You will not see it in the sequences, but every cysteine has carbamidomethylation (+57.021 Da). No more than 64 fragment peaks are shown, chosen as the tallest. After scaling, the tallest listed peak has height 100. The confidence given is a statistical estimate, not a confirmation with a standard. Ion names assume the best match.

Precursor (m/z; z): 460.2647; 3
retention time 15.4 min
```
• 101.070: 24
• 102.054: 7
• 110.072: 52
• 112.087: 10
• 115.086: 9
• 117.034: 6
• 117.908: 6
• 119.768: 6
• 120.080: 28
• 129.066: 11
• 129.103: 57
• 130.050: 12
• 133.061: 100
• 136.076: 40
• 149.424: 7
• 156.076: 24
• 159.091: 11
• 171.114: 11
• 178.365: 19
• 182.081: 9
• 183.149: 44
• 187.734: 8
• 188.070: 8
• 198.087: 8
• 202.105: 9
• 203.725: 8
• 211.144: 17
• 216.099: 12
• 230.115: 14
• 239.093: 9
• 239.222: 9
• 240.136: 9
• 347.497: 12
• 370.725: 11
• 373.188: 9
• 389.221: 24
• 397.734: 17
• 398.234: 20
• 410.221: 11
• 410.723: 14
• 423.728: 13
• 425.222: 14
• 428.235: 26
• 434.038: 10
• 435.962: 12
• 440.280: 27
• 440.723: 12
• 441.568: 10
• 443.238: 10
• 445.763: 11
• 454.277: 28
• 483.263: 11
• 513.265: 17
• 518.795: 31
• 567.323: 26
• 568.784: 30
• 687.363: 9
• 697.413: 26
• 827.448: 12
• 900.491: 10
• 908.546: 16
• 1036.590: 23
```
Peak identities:
133.061 → y(1) +N
697.413 → b(6)
397.734 → b(7) 2+ +P
454.277 → b(8) 2+ +I
1036.590 → b(9) +E
518.795 → b(9) 2+
567.323 → b(10) 2+ +P
389.221 → b(7)-NH3 2+
445.763 → b(8)-NH3 2+
101.070 → Q immonium
102.054 → E immonium
112.087 → R-NH3 immonium
Peptide call: GKRINQPIEPLN 0.99
Precursor error: -0.4 ppm | Bonds covered: 6 of 11 | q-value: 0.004 | Protein match: Cilia- and flagella-associated protein 90 (CFAP90, A4QMS7) | Taxon: Homo sapiens | Measured neutral mass: 1377.772 Da | Termini: one end was not made by the enzyme | Residues whose order the peaks leave open: G1-Q6

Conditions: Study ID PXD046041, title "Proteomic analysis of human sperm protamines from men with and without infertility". Sample from Homo sapiens. Experimental condition: material: sperm; extract: acid-extracted protamines, gel bands of protamine 1 and 2. Peptides were generated by digestion with chymotrypsin. Recorded on Orbitrap Fusion Lumos.